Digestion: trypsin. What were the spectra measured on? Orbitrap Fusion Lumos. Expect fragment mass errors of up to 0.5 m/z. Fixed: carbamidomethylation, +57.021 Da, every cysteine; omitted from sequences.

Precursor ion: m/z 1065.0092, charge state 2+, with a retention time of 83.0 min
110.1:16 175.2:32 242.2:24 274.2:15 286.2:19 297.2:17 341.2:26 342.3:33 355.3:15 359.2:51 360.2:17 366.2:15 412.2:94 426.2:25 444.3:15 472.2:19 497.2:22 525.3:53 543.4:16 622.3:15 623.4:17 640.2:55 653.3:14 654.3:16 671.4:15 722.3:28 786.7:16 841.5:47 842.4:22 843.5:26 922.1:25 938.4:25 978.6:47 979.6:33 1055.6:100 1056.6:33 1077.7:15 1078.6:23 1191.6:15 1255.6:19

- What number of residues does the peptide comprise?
  A total of 19 residues.

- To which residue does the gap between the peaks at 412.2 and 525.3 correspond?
  The observed gap, 113.1, agrees with the residue mass of leucine or isoleucine (L/I), 113.1.

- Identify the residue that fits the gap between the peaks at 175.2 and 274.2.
  The peaks are 99.0 apart, matching valine (V) with residue mass 99.1.

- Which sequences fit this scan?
  - (pyro)-QANDLDYASLPDNVVEQVR	firm

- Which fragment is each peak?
  y9 (1055.6); b4 (412.2); b6 (640.2); b5 (525.3); y9 iso1 (1056.6); y1 (175.2); y7 (843.5); a5 (497.2); y11 (1255.6); b3 (297.2); b6-H2O (622.3); y2 (274.2)

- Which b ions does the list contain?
  b3, b4, b5 and b6.

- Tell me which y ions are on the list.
  y1, y2, y7, y9 and y11.